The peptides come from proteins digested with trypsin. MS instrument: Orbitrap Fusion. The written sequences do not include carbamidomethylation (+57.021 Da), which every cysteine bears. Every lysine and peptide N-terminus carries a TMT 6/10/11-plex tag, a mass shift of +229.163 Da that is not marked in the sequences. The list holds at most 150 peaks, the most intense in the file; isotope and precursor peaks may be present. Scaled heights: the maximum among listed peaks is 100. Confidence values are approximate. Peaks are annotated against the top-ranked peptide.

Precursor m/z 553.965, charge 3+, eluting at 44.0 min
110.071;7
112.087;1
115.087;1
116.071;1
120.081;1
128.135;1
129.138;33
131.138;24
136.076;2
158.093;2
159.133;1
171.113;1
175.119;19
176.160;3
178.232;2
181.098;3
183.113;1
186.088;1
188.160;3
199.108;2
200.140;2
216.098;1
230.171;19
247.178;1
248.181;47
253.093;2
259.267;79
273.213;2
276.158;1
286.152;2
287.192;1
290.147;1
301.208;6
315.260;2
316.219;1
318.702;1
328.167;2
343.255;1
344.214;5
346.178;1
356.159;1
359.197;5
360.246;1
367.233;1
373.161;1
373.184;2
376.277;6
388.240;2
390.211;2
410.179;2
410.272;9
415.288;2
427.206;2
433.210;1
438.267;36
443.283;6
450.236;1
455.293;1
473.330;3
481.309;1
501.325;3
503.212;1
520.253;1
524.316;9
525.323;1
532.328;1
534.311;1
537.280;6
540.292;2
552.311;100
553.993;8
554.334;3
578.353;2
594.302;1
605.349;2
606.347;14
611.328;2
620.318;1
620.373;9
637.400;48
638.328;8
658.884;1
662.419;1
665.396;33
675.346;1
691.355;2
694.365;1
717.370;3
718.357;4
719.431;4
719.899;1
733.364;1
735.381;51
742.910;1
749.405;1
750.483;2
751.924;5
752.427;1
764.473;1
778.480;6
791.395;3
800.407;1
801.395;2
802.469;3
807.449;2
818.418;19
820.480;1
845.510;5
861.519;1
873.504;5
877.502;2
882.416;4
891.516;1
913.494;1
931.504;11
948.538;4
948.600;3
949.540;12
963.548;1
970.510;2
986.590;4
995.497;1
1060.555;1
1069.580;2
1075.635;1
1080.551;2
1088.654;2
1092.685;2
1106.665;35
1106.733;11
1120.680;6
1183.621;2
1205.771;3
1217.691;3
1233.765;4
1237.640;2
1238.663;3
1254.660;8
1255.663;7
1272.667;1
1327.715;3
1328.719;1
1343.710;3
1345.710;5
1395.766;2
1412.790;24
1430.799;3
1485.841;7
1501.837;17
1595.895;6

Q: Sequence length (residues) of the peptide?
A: Residue count: 12.

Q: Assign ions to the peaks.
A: 175.119 y1; 390.211 y3; 537.280 y4; 638.328 y5; 735.381 y6; 882.416 y7; 995.497 y8; 301.208 b1; 438.267 b2; 552.311 b3; 665.396 b4; 778.480 b5; 158.093 y1-NH3; 286.152 y2-NH3; 373.184 y3-NH3; 520.253 y4-NH3; 620.318 y5-H2O; 717.370 y6-H2O; 718.357 y6-NH3; 818.418 y7-CH4SO; 931.504 y8-CH4SO; 861.519 b6-CH4SO; 273.213 a1; 410.272 a2; 524.316 a3; 637.400 a4; 750.483 a5; 328.167 int(PTF-H2O); 346.178 int(PTF); 433.210 int(PTFS); 110.071 imm(H); 112.087 imm(R-NH3); 120.081 imm(F); 230.171 tag ion; 128.135 reporter ion; 129.138 reporter ion; 131.138 reporter ion; 525.323 a3 13C

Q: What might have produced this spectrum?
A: AHNILM[Oxidation]PTFSQR
Confidence in the match: 99%

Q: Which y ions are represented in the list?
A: y1, y3, y4, y5, y6, y7 and y8.

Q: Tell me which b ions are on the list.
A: b1, b2, b3, b4 and b5.